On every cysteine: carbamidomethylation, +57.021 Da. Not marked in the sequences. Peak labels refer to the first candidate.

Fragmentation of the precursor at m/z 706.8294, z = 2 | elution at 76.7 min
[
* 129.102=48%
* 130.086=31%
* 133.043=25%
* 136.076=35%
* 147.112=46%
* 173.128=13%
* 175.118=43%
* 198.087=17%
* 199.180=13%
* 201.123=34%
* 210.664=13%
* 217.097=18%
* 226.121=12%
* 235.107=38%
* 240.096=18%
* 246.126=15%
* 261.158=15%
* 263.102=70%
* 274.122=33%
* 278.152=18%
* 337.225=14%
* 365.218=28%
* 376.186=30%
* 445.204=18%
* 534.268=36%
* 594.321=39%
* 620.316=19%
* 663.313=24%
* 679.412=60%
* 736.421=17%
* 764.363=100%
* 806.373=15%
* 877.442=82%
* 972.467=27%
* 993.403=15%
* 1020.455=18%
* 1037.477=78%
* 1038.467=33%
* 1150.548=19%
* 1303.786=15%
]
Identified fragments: 129.102 = y1-H2O, 130.086 = y1-NH3, 133.043 = immonium C(cam), 147.112 = y1, 235.107 = a2, 246.126 = int LC-CO, 263.102 = b2, 274.122 = int LC, 278.152 = y2, 376.186 = b3, 534.268 = y4, 663.313 = y5, 764.363 = y6, 877.442 = y7, 1020.455 = y8-NH3, 1037.477 = y8, 1150.548 = y9
Top candidate: FDLCLTEQQMK (0.99)
Mods: only the fixed ones
Theoretical neutral mass: 1411.6476 Da
Precursor error: -2.4 ppm
Explained intensity: 57%
Bond coverage: 8 of 10
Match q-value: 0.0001
Protein's organism: Homo sapiens

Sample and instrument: The biological material was derived from Homo sapiens. Sample conditions: material: retinal pigment epithelium, organelle-enriched fraction; clinical group: no AMD (Minnesota Grading System stage 1). Digestion of the proteins employed trypsin. The experiment used Orbitrap Fusion Lumos as its mass spectrometer.